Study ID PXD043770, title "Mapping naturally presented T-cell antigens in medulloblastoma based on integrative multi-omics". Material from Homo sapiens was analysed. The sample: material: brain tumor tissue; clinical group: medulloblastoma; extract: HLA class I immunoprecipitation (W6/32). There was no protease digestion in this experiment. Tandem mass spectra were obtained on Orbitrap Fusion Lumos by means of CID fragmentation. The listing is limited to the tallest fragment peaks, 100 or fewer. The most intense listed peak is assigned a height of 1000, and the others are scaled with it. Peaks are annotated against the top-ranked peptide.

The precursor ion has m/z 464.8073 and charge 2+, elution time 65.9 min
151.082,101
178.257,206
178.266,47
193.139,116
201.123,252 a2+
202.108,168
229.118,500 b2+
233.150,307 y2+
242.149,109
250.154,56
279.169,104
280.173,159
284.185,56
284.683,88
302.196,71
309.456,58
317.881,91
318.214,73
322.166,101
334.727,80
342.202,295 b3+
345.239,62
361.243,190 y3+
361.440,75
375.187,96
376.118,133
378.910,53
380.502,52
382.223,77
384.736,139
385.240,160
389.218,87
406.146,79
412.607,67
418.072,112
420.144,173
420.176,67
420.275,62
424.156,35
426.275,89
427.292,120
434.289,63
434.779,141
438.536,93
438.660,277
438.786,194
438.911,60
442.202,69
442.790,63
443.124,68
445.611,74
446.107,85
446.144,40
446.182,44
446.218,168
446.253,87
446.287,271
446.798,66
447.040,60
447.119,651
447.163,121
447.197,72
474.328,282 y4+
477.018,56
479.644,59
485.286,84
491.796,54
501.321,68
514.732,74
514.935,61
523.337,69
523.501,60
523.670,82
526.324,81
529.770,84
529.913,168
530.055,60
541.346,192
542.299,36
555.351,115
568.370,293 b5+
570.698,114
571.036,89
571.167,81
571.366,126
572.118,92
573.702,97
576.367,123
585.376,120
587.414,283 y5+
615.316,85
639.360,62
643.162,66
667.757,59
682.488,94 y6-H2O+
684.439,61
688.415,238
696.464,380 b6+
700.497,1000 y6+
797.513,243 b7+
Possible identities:
1) VELILKTI | high, 98%
Modified residues: none
Calculated mass: 927.6005 Da
Precursor mass error: -0.5 ppm
Bond coverage: 6 of 7
From protein: ARF GTPase-activating protein GIT2 (GIT2, Q14161)